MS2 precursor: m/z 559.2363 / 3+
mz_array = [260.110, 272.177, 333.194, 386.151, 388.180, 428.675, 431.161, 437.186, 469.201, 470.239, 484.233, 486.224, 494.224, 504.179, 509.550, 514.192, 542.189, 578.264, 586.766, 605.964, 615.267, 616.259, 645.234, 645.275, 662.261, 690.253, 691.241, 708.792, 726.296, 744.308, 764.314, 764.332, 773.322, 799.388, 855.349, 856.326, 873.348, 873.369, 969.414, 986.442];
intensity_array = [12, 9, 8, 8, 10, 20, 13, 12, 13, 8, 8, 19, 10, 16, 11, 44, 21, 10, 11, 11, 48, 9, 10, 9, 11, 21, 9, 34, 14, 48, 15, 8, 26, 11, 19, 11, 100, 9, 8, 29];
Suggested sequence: MQEDWIEEEC(pam)HR
Estimated probability: 0.99
Elemental formula: C69H102N20O25S2
Monoisotopic mass: 1674.6766 Da
Precursor mass error: +6.2 ppm
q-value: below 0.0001
Neutral mass: 1674.687 Da
Identified fragments: y3 486.224, y4 615.267, y5 744.308, y6 873.348, y6++ 437.186, y7 986.442, y8++ 586.766, y10++ 708.792, b2 260.110, b4 504.179, b5 690.253, y3-NH3 469.201, y5-H2O 726.296, y6-H2O 855.349, y6-NH3 856.326, y6-NH3++ 428.675, y7-NH3 969.414, y11-NH3++ 764.314, a5 662.261

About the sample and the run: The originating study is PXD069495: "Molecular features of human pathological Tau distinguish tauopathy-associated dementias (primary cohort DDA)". Sample species: Homo sapiens. Recorded for this sample: material: cerebral cortex; clinical group: chronic traumatic encephalopathy; extract: sarkosyl-insoluble fraction. The proteins underwent trypsin digestion. Mass spectrometer: timsTOF Pro.